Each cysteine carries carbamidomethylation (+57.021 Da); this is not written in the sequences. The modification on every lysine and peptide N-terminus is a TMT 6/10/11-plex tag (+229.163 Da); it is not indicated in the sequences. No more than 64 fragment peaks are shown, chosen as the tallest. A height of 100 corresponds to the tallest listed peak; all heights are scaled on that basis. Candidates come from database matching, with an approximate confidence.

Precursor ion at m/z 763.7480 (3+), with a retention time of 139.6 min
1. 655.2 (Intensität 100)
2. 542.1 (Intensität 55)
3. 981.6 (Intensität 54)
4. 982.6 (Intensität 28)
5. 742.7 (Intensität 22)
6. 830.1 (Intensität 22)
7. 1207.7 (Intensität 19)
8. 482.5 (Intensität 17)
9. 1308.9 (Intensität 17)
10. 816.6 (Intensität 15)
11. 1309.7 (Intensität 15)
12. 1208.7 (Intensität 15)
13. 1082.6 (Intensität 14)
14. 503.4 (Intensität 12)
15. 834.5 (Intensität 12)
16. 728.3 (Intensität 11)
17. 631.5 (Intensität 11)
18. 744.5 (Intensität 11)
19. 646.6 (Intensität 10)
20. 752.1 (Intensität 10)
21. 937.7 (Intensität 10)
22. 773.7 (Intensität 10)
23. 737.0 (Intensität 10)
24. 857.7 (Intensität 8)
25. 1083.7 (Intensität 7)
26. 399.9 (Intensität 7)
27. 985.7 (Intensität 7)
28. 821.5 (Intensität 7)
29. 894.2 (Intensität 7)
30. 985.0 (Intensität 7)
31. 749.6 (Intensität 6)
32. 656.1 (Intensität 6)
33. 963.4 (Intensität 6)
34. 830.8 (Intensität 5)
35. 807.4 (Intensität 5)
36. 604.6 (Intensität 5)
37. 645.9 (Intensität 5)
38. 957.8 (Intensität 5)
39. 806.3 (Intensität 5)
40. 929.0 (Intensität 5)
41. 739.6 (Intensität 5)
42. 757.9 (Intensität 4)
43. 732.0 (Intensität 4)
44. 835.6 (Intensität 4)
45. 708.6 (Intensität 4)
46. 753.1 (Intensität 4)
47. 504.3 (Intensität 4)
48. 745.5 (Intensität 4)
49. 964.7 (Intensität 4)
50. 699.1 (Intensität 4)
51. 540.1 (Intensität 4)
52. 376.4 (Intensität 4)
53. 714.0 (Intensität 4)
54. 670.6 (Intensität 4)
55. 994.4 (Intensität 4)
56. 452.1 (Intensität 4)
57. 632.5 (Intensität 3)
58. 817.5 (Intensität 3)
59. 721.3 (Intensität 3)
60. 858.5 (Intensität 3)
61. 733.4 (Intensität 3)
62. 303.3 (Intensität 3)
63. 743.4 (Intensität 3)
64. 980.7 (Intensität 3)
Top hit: DLSTSTFPEPQLLQSIQR (confidence 0.99)
PTMs: only the fixed ones
Chemical formula: C98[13C]4H166N25[15N]O33
Mass error: +0.3 ppm
Cleavages seen: 11 of 17
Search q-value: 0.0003
Measured neutral mass: 2288.222 Da
Explained peaks:
303.3	y2
503.4	y4
504.3	y4+i
542.1	y9²⁺
604.6	b9²⁺
631.5	y5
632.5	y5+i
655.2	y11²⁺
728.3	y12²⁺
733.4	b5
744.5	y6
745.5	y6+i
773.7	b12²⁺
816.6	b6-H2O
817.5	b6-H2O+i
830.1	b13²⁺
834.5	b6
835.6	b6+i
857.7	y7
858.5	y7+i
894.2	b14²⁺
937.7	b15²⁺
981.6	b7
982.6	b7+i
985.7	y8
1082.6	y9
1083.7	y9+i
1207.7	b9
1208.7	b9+i
1308.9	y11
1309.7	y11+i

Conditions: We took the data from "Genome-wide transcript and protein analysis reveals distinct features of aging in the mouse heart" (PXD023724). The origin of the sample is Mus musculus. The sample: strain: Diversity Outbred; material: heart; mixed in run: 10 mice of ages 6, 12 and 18 months, both sexes. Digestion was done with trypsin. Recorded with CID fragmentation (instrument: Orbitrap Fusion). MS2 resolution: low (0.5 m/z tolerance).